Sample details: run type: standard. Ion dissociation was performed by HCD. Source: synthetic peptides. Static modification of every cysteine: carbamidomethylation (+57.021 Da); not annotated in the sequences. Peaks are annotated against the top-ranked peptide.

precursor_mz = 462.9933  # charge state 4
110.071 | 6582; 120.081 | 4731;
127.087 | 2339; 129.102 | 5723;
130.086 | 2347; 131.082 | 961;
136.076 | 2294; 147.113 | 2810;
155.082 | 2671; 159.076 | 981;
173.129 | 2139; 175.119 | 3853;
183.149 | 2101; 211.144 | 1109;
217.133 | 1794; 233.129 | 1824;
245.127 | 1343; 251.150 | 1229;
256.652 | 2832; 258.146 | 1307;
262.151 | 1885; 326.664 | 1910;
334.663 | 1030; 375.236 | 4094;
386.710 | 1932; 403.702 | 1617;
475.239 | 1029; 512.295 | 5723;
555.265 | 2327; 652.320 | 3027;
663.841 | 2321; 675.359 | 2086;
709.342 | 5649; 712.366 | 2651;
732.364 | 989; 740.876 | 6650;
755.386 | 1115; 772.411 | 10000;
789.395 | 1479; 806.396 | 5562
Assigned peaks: y(1) +R 175.119, y(2) +S 262.151, y(3) +L 375.236, y(4) +H 512.295, y(4)^2 256.652, y(5) +Y 675.359, y(6) +P 772.411, y(6)^2 386.710, y(10)^2 663.841, y(11)^2 +P 712.366, y(12)^2 +G 740.876, y(13)^2 +P 789.395, b(2) +AS 159.076, y(2)-17 245.127, y(6)-17 755.386, y(12)-17^2 732.364, a(2) 131.082, int(PG-28) 127.087, int(PG) 155.082, int(IP-28) 183.149, int(IP) 211.144, int(HL) 251.150, int(PRWD) 555.265, int(PPRWD) 652.320, imm(H) 110.071, imm(Y) 136.076
Best match: ASIPGPPRWDPYHLSR
Confidence: very strong
Runners-up: n/a
PTMs: none; Precursor error: +0.5 ppm; Explained intensity: 65%; Bond coverage: 11 of 15; Measured neutral mass: 1847.944 Da